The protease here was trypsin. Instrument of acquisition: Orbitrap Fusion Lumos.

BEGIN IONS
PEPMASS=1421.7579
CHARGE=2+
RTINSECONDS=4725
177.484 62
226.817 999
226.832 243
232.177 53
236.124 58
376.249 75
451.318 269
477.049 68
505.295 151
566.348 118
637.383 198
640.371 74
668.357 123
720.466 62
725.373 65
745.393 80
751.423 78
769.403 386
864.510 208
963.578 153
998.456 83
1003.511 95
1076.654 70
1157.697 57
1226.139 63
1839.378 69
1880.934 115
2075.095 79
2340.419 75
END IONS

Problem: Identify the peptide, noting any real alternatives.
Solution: [+304.2071]-AEYTPHVDTGDYIIVLNADK[+304.2071]
Estimated confidence: 0.99
Alternatives: none

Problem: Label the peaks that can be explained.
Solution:
376.25 → b1+
451.32 → y1+
505.30 → b2+
566.35 → y2+
637.38 → y3+
668.36 → b3+
751.42 → y4+
769.40 → b4+
864.51 → y5+
963.58 → y6+
1003.51 → b6+
1076.65 → y7+